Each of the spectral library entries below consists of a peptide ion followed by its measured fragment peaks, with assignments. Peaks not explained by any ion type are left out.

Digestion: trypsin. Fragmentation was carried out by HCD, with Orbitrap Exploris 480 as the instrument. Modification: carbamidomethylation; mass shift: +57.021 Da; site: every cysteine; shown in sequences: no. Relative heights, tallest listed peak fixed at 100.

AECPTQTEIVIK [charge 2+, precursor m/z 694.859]
m/z 129.102 intensiteit 5 [y1-H2O]
m/z 130.085 intensiteit 9 [y1-NH3]
m/z 133.042 intensiteit 100 [immonium C(cam)]
m/z 147.112 intensiteit 19 [y1]
m/z 173.091 intensiteit 26 [a2]
m/z 199.105 intensiteit 4 [internal-PT]
m/z 201.085 intensiteit 29 [b2]
m/z 258.089 intensiteit 5 [internal-CP]
m/z 260.195 intensiteit 12 [y2]
m/z 290.078 intensiteit 8 [internal-EC]
m/z 327.164 intensiteit 7 [internal-PTQ]
m/z 333.121 intensiteit 7 [a3]
m/z 359.139 intensiteit 8 [internal-CPT]
m/z 359.263 intensiteit 9 [y3]
m/z 361.116 intensiteit 36 [b3]
m/z 428.214 intensiteit 4 [internal-PTQT]
m/z 443.247 intensiteit 5 [internal-TEIV]
m/z 457.271 intensiteit 4 [y8-H2O^2]
m/z 457.765 intensiteit 4 [y8-NH3^2]
m/z 472.347 intensiteit 6 [y4]
m/z 505.797 intensiteit 3 [y9-H2O^2]
m/z 514.798 intensiteit 28 [y9^2]
m/z 557.253 intensiteit 10 [internal-PTQTE]
m/z 585.807 intensiteit 16 [y10-H2O^2]
m/z 594.816 intensiteit 53 [y10^2]
m/z 670.339 intensiteit 14 [internal-PTQTEI]
m/z 702.440 intensiteit 18 [y6]
m/z 931.540 intensiteit 19 [y8]
m/z 1028.592 intensiteit 95 [y9]
m/z 1188.624 intensiteit 15 [y10]
Estimated probability: 0.99

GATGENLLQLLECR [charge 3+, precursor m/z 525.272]
m/z 129.065 intensiteit 32 [b2]
m/z 175.117 intensiteit 23 [y1]
m/z 318.120 intensiteit 21 [y2-NH3]
m/z 335.148 intensiteit 34 [y2]
m/z 464.187 intensiteit 81 [y3]
m/z 512.208 intensiteit 17 [b6-H2O]
m/z 577.267 intensiteit 100 [y4]
m/z 625.288 intensiteit 60 [b7-H2O]
m/z 690.350 intensiteit 99 [y5]
m/z 738.376 intensiteit 19 [b8-H2O]
m/z 801.389 intensiteit 36 [y6-NH3]
m/z 818.414 intensiteit 89 [y6]
m/z 931.497 intensiteit 31 [y7]
Estimated probability: 0.99

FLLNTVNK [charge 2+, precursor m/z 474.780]
m/z 120.080 intensiteit 100 [immonium F]
m/z 129.101 intensiteit 10 [y1-H2O]
m/z 130.085 intensiteit 2 [y1-NH3]
m/z 147.112 intensiteit 7 [y1]
m/z 173.127 intensiteit 1 [internal-TV-CO]
m/z 199.180 intensiteit 4 [internal-LL-CO]
m/z 201.122 intensiteit 3 [internal-TV]
m/z 216.097 intensiteit 2 [internal-NT]
m/z 227.173 intensiteit 2 [internal-LL]
m/z 228.133 intensiteit 3 [internal-LN]
m/z 233.163 intensiteit 75 [a2]
m/z 243.143 intensiteit 2 [b2-H2O]
m/z 244.127 intensiteit 4 [y2-NH3]
m/z 261.156 intensiteit 41 [b2]
m/z 297.155 intensiteit 3 [internal-NTV-H2O]
m/z 311.169 intensiteit 5 [internal-LNT-H2O]
m/z 315.165 intensiteit 2 [internal-NTV]
m/z 329.179 intensiteit 6 [internal-LNT]
m/z 360.222 intensiteit 6 [y3]
m/z 461.267 intensiteit 7 [y4]
m/z 557.300 intensiteit 3 [y5-H2O]
m/z 558.288 intensiteit 4 [y5-NH3]
m/z 575.311 intensiteit 22 [y5]
m/z 670.391 intensiteit 3 [b6-H2O]
m/z 671.376 intensiteit 6 [b6-NH3]
m/z 688.394 intensiteit 67 [b6]
m/z 784.451 intensiteit 2 [y7-NH3]
m/z 801.478 intensiteit 13 [y7]
Estimated probability: 0.99

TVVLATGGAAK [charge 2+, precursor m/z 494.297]
m/z 129.101 intensiteit 23 [y1-H2O]
m/z 130.085 intensiteit 8 [y1-NH3]
m/z 147.112 intensiteit 11 [y1]
m/z 157.133 intensiteit 9 [internal-LA-CO]
m/z 173.127 intensiteit 100 [a2]
m/z 185.127 intensiteit 9 [internal-LA]
m/z 185.163 intensiteit 17 [internal-VL-CO]
m/z 200.102 intensiteit 10 [internal-GAA]
m/z 201.122 intensiteit 66 [b2]
m/z 213.158 intensiteit 9 [internal-VL]
m/z 218.148 intensiteit 10 [y2]
m/z 300.190 intensiteit 15 [b3]
m/z 346.206 intensiteit 6 [y4]
m/z 403.227 intensiteit 8 [y5]
m/z 504.273 intensiteit 19 [y6]
m/z 575.310 intensiteit 47 [y7]
m/z 688.394 intensiteit 42 [y8]
m/z 787.456 intensiteit 80 [y9]
Estimated probability: 0.99